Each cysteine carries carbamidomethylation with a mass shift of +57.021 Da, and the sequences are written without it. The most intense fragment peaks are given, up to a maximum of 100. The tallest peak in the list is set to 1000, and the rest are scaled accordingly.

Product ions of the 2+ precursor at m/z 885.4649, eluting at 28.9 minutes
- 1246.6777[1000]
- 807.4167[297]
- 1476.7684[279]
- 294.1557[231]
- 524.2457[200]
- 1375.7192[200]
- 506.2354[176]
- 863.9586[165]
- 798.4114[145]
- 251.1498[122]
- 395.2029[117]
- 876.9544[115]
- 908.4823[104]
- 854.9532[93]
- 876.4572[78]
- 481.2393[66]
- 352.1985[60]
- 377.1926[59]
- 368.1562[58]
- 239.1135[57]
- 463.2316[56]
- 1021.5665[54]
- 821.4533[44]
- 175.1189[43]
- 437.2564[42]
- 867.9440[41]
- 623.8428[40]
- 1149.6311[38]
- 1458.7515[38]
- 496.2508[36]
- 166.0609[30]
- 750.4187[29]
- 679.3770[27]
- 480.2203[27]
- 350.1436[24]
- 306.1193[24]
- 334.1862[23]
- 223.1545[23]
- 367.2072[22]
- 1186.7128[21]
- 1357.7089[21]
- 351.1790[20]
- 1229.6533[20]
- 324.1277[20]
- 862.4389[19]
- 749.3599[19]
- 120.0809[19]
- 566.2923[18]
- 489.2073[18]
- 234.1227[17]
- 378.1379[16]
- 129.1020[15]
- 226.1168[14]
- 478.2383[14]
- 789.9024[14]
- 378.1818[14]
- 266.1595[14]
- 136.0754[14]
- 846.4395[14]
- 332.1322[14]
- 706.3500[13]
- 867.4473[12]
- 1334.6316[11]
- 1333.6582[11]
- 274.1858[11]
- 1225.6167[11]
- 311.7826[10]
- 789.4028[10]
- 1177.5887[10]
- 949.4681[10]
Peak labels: 1246.6777 is y11, 807.4167 is y14²⁺, 1476.7684 is y13, 294.1557 is b2, 524.2457 is b4, 1375.7192 is y12, 506.2354 is b4-H2O, 798.4114 is b14²⁺, 395.2029 is b3, 876.9544 is precursor-NH3²⁺, 908.4823 is y8, 876.4572 is precursor-H2O²⁺, 377.1926 is b3-H2O, 368.1562 is int. HTE, 239.1135 is int. HT, 1021.5665 is y9, 821.4533 is y7, 175.1189 is y1, 623.8428 is y11²⁺, 1149.6311 is y10, 1458.7515 is y13-H2O, 496.2508 is a4, 750.4187 is y6, 679.3770 is y5, 350.1436 is int. HTE-H2O, 367.2072 is a3, 1357.7089 is y12-H2O, 1229.6533 is y11-NH3, 862.4389 is b7, 749.3599 is b6, 566.2923 is y4, 129.1020 is a1, 226.1168 is int. PQ, 789.9024 is b14-H2O²⁺+i, 266.1595 is a2, 136.0754 is immonium Y, 274.1858 is y2, 789.4028 is b14-H2O²⁺, 949.4681 is b8
Peptide: [Carbamyl]-IHTEPQLSAALEYVR
Confidence in the match: 0.99
Modifications: carbamylation on the N-terminus
Mass error: +2.5 ppm
Bonds covered: 13 of 14
Source protein: Glutamine--tRNA ligase (QARS1, P47897)
Residues: 81-95
Neutral mass: 1768.915 Da

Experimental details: Biological source: Homo sapiens. Sample conditions: run type: fraction series; strain: HEK293; material: cells; fraction: 09. Proteins were digested with trypsin. The spectra were recorded with HCD fragmentation.